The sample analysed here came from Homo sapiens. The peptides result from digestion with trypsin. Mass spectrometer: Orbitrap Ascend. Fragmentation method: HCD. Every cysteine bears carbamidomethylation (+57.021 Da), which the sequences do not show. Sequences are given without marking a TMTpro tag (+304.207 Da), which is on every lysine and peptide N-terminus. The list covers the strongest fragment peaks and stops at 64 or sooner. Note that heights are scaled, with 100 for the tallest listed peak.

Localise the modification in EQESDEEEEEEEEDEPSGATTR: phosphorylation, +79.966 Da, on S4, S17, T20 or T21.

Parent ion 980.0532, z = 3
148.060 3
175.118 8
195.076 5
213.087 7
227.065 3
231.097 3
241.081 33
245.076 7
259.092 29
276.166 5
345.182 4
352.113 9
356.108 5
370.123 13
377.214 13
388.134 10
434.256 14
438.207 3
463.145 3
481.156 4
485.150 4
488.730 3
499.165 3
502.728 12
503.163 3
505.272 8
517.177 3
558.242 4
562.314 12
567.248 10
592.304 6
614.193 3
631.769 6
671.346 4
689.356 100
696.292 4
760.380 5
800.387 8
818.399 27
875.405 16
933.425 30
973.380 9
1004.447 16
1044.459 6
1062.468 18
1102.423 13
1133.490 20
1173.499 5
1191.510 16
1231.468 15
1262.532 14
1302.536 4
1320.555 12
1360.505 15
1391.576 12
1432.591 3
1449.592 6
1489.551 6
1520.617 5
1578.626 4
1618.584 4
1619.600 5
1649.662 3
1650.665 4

The ions y7 at 689.356, y8 at 818.399 and y9 at 933.425 fit S4 and not S17. It is S4, and not T20, that fits y7 at 689.356, y8 at 818.399 and y9 at 933.425. Localization to S4 is in line with y7 at 689.356, y8 at 818.399 and y9 at 933.425; localization to T21 is not. EQES(+79.97)DEEEEEEEEDEPSGATTR, modified at S4.

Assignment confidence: 0.99
Ion assignments: y1 175.118; int. DE-H2O 227.065; int. EE-CO 231.097; int. EE-H2O 241.081; int. DE 245.076; int. EE 259.092; y2 276.166; y7++ 345.182; int. EEE-H2O 370.123; y3 377.214; int. EEE 388.134; b1 434.256; int. DEEE 503.163; y5 505.272; int. EEEE 517.177; b2 562.314; y6 592.304; y7-H2O 671.346; y7 689.356; b4-H3PO4 760.380; y8-H2O 800.387; y8 818.399; b5-H3PO4 875.405; y9 933.425; b5 973.380; b6-H3PO4 1004.447; y10-H2O 1044.459; y10 1062.468; b6 1102.423; b7-H3PO4 1133.490; y11-H2O 1173.499; y11 1191.510; b7 1231.468; b8-H3PO4 1262.532; y12-H2O 1302.536; y12 1320.555; b8 1360.505; b9-H3PO4 1391.576; y13 1449.592; b9 1489.551; b10-H3PO4 1520.617; y14 1578.626; b10 1618.584; b10 isotope 1619.600; b11-H3PO4 1649.662; b11-H3PO4 isotope 1650.665